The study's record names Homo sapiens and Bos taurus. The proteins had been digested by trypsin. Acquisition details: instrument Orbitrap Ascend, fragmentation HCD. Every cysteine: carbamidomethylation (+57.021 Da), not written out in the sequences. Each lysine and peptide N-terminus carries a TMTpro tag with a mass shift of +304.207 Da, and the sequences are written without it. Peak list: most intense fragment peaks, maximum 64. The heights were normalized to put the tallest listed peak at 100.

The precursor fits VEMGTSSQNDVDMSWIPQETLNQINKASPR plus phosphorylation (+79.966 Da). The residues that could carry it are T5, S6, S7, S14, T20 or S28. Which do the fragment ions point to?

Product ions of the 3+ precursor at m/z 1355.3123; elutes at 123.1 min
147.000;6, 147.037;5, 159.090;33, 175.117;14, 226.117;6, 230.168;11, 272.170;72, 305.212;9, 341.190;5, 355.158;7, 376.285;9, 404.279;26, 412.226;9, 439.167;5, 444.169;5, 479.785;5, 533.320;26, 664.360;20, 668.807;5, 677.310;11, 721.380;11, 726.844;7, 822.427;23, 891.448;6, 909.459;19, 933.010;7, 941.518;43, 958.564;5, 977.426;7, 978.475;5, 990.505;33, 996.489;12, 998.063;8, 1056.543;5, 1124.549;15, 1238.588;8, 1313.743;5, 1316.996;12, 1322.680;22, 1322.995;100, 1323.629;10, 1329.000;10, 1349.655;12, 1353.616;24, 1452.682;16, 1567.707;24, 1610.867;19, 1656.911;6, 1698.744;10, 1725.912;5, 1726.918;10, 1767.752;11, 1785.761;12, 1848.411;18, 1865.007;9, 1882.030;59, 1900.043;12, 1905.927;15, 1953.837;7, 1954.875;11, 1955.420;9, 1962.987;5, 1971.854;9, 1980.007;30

The modification is located at S28, i.e. VEMGTSSQNDVDMSWIPQETLNQINKAS[Phospho]PR. A fit to y3 at 439.167 and y6 at 1056.543 is obtained with S28 and not with T20. The signal assigned to y14++ at 990.505, b15 at 1971.854 and y14 at 1980.007 is compatible with S28 and not with S14. Ion evidence (y14++ at 990.505, b10 at 1353.616 and y14 at 1980.007) fits S28, not S7.

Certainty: almost certain
Fragment matches: 175.117 y1, 272.170 y2, 439.167 y3, 1056.543 y6, 1980.007 y14, 990.505 y14++, 404.279 b1, 533.320 b2, 664.360 b3, 721.380 b4, 822.427 b5, 909.459 b6, 996.489 b7, 1124.549 b8, 1238.588 b9, 1353.616 b10, 1452.682 b11, 1567.707 b12, 1698.744 b13, 1971.854 b15, 341.190 y3-H3PO4, 412.226 y4-H3PO4, 958.564 y6-H3PO4, 479.785 y6-H3PO4++, 1313.743 y9-H3PO4, 1656.911 y12-H3PO4, 1882.030 y14-H3PO4, 1962.987 y14-NH3, 941.518 y14-H3PO4++, 998.063 y15-H3PO4++, 891.448 b6-H2O, 978.475 b7-H2O, 1767.752 b14-H2O, 1953.837 b15-H2O, 376.285 a1, 226.117 internal-PQ, 355.158 internal-PQE, 444.169 internal-NDVD, 159.090 immonium W, 305.212 intact tag